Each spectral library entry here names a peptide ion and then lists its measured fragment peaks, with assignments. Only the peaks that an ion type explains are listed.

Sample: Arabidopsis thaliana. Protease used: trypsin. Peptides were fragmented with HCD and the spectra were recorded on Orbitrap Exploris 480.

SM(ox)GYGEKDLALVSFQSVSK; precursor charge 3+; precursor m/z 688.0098
120.081:1000 (immonium F),129.102:899 (y1-H2O+),130.086:181 (y1-NH3+)
136.075:633 (immonium Y),147.113:466 (y1+),171.076:155 (b2-CH4SO+)
234.144:199 (y2+),235.074:187 (b2+),420.244:154 (y4+)
548.300:178 (y5+),695.367:222 (y6+),782.407:718 (y7+)
881.477:369 (y8+),994.554:132 (y9+),1047.577:168 (y10-H2O+)
1068.474:317 (b10+),1181.545:175 (b11+)
Reliability: very strong, 99%

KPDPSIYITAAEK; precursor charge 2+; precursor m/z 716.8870
129.102:1000 (y1-H2O+),130.086:276 (y1-NH3+),136.075:596 (immonium Y)
147.112:504 (y1+),173.090:75 (internal TA),173.128:141 (internal SI-CO)
185.091:204 (internal PS),201.123:163 (internal SI),213.086:152 (internal PD)
226.154:257 (b2+),258.143:216 (y2-H2O+),276.155:95 (y2+)
323.171:259 (b3-H2O+),341.181:587 (b3+),347.192:110 (y3+)
418.232:100 (y4+),519.276:144 (y5+),546.798:157 (y10++)
708.364:276 (precursor-NH3++),801.418:117 (b7+),1015.550:153 (b9+)
1092.592:675 (y10+),1157.631:151 (b11+),1207.607:173 (y11+)
1304.662:246 (y12+)
Reliability: very strong, 99%